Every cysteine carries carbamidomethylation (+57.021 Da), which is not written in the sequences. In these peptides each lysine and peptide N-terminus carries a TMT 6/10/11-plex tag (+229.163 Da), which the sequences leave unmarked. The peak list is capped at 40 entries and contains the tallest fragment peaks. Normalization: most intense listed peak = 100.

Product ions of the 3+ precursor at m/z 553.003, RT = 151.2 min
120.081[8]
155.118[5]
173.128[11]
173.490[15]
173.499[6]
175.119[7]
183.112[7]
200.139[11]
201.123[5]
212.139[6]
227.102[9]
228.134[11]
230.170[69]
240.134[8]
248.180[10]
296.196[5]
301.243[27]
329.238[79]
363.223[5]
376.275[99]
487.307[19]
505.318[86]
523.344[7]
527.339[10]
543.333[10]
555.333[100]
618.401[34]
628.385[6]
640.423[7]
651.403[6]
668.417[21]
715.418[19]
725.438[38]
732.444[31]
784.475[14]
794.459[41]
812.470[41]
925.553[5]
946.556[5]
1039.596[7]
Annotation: [(173.128, "internal-SL-CO"), (183.112, "internal-SL-H2O"), (200.139, "internal-LN-CO"), (201.123, "internal-SL"), (227.102, "internal-PE"), (228.134, "internal-LN"), (230.170, "intact tag"), (301.243, "a1"), (329.238, "b1"), (376.275, "y1"), (487.307, "y2-H2O"), (505.318, "y2"), (527.339, "a3"), (555.333, "b3"), (618.401, "y3"), (640.423, "a4"), (668.417, "b4"), (715.418, "y4-NH3"), (725.438, "b5"), (732.444, "y4"), (784.475, "a6"), (794.459, "b6-H2O"), (812.470, "b6"), (925.553, "b7"), (1039.596, "b8")]
Match: VPEIGSLNLEK (secure)
Modifications: only the fixed ones | Explained intensity: 88% | Backbone bonds with an ion: 9 of 10 | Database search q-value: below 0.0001 | Precursor neutral mass: 1655.987 Da

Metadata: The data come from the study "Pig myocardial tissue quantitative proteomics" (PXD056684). Origin (species): Sus scrofa domesticus. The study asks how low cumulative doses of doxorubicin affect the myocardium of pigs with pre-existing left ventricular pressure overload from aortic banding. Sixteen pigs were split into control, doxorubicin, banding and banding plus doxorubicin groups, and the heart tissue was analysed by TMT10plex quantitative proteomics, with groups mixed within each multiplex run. Sample details: strain: Large White; material: myocardial tissue. The digest was prepared with trypsin. MS instrument: Orbitrap Fusion | fragmentation: HCD.